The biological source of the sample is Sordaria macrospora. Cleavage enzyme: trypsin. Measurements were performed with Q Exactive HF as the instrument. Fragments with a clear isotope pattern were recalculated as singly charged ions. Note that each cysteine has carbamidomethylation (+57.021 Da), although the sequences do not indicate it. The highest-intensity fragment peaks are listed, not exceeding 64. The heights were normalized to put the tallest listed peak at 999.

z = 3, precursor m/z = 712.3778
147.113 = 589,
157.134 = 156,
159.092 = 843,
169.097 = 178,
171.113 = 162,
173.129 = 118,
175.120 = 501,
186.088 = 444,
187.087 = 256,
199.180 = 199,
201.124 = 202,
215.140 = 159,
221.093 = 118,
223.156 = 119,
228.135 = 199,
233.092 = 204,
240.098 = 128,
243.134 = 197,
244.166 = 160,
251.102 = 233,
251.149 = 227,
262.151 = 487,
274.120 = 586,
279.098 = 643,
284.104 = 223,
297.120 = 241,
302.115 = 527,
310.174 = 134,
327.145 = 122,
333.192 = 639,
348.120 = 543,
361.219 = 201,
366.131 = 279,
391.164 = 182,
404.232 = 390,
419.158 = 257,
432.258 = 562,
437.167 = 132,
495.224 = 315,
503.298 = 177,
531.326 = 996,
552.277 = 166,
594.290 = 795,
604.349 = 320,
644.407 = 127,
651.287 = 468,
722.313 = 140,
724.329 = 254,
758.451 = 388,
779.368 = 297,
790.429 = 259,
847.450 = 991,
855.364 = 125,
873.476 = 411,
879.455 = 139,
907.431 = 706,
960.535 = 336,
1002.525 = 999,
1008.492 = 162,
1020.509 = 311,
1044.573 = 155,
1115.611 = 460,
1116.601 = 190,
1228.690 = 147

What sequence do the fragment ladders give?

Precursor m/z 712.3778 at 3+ works out to 2134.112 Da neutral mass.

For the y series, read from the C-terminus and start from water plus a proton (19.018):
y1 175.120: +156.102 = R
y2 262.151: +87.031 = S
y3 361.219: +99.068 = V
y4 432.258: +71.039 = A
y5 531.326: +99.068 = V
y6 644.407: +113.081 = L/I
y7 758.451: +114.044 = N
y8 873.476: +115.025 = D
y9 1002.525: +129.049 = E
y10 1115.611: +113.086 = L/I
y11 1228.690: +113.079 = L/I
Remaining mass between the last y ion and MH+: 906.43 = a gap, left open

b series, N-terminal end first, starting from the mass of a proton (1.007):
b2 251.149: +250.142 = possibly H + L/I
b4 495.224: +244.075 = possibly D + E, or M(+15.99) + P
b5 594.290: +99.066 = V
b7 779.368: +185.078 = possibly A + N, or G + Q
b8 907.431: +128.063 = Q
b9 1020.509: +113.078 = L/I

That gives <gap 250.142><gap 244.075>V<gap 185.078>QLLEDNLVAVSR; these steps do not settle the rest. L = Leu or Ile.

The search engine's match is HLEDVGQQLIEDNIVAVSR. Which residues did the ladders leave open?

The gap of 250.142 is HL, calculated 250.143.
The gap of 244.075 is ED, calculated 244.070.
The gap of 185.078 is GQ, calculated 185.080.
Calculated mass 2134.102 Da; observed 2134.112 Da.

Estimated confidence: 99%
Assignments:
y1 175.120
a2 223.156
b2 251.149
y2 262.151
y3 361.219
y4 432.258
b4 495.224
y5 531.326
b5 594.290
y6 644.407
y7 758.451
b7 779.368
y8 873.476
b8 907.431
y9 1002.525
b9 1020.509
y10 1115.611
y11 1228.690